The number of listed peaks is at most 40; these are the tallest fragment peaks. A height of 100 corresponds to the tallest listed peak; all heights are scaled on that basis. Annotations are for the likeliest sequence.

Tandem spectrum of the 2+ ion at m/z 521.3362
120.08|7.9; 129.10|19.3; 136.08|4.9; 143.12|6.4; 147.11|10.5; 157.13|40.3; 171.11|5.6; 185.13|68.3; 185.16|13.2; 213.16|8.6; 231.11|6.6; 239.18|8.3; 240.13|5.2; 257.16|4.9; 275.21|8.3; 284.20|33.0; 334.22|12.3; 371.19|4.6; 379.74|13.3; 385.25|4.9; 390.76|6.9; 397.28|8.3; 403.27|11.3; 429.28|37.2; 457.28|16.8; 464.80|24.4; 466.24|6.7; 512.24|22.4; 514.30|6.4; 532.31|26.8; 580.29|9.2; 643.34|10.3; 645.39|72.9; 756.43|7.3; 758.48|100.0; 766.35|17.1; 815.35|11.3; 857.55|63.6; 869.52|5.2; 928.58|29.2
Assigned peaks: y1 +K = 147.11; y2 +K = 275.21; y3 +Q = 403.27; y4 +E = 532.31; y5 +L = 645.39; y6 +L = 758.48; y6²⁺ = 379.74; y7 +V = 857.55; y7²⁺ = 429.28; y8 +A = 928.58; y8²⁺ = 464.80; b2 +LA = 185.13; b3 +V = 284.20; b4 +L = 397.28; y1-H2O = 129.10; y3-H2O = 385.25; y4-H2O = 514.30; a2 = 157.13; int AV-CO = 143.12; int AV = 171.11; int VL = 213.16; int QK = 257.16; int LEQ = 371.19
Rank 1: LAVLLEQKK
Assignment confidence: 99%
Modifications: none
Backbone bonds with an ion: 8 of 8
From protein: DUF4254 domain-containing protein (Celly_1367, F0RHF2)
Protein positions: 150-158
Organism: Cellulophaga lytica
Measured neutral mass: 1040.658 Da
Residues the ladder does not order: none

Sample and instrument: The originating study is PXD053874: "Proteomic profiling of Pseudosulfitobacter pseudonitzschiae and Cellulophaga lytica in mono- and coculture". Species listed for the study: Cellulophaga lytica and Pseudosulfitobacter pseudonitzschiae. Sample details: material: cells from agar colonies; medium: RMAR agar (1.2% agar). Digestion was done with trypsin. Which instrument and fragmentation? Orbitrap Exploris 480 and HCD.